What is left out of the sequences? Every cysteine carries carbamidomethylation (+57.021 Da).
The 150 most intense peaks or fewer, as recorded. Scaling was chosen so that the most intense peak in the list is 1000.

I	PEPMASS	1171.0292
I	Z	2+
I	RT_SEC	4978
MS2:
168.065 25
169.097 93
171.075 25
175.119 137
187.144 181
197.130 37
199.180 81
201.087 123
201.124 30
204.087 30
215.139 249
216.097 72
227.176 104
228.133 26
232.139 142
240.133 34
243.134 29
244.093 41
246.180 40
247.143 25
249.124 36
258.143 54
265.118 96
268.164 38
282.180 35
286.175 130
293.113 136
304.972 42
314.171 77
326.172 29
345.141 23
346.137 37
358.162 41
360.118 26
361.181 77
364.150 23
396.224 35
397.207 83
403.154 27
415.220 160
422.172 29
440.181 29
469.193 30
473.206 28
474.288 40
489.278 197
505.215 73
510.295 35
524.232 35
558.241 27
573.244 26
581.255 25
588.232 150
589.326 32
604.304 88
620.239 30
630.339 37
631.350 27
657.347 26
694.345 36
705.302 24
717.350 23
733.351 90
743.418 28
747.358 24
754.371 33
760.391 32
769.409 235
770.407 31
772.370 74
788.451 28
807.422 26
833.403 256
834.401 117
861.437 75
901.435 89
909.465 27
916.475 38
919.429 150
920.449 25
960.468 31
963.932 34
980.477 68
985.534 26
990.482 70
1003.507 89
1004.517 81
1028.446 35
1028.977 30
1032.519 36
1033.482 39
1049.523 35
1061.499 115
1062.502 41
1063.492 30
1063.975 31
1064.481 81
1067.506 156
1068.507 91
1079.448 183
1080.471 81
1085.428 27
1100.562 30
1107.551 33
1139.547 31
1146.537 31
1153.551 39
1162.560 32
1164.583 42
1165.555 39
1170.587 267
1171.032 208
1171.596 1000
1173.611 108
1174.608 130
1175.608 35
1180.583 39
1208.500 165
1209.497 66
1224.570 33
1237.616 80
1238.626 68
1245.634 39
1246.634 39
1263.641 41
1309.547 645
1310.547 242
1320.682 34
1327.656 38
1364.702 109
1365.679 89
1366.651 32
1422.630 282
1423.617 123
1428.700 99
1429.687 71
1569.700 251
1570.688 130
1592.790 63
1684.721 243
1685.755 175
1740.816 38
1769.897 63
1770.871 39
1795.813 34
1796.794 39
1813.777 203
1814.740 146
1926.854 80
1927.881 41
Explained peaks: 175.119 y1, 187.144 a2, 197.130 b2-H2O, 201.087 int. AE, 215.139 b2, 232.139 y2, 240.133 int. KE-H2O, 243.134 int. EL, 258.143 int. KE, 268.164 b3-H2O, 286.175 b3, 314.171 int. LAE, 358.162 int. LED, 361.181 y3, 397.207 b4-H2O, 415.220 b4, 489.278 y4, 510.295 b5-H2O, 604.304 y5, 657.347 b6, 733.351 y6, 754.371 b7-H2O, 772.370 b7, 901.435 b8-H2O, 919.429 b8, 963.932 y15++, 1028.446 y16++, 1032.519 b9, 1063.975 y17++, 1079.448 y8, 1171.032 precursor++, 1208.500 y9, 1209.497 y9 isotope, 1309.547 y10, 1310.547 y10 isotope, 1422.630 b12, 1569.700 y12, 1684.721 y13, 1813.777 y14, 1926.854 y15
Match: TLAELEDFITECWEDKEGR (prob. 90%)
Modifications: only the fixed ones
Elemental formula: C101H153N25O37S
Precursor mass error: -6.0 ppm
Cleavages seen: 17 of 18
Source protein: Eukaryotic translation initiation factor 3 subunit C (DPMN_006469, A0A9D4MRZ6)
Position in protein: 158-176
Observed mass: 2340.044 Da

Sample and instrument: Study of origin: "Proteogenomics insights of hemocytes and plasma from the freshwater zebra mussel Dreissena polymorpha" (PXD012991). The sample was obtained from Dreissena polymorpha. Cleavage enzyme: trypsin. Measurements were performed with Q Exactive as the instrument.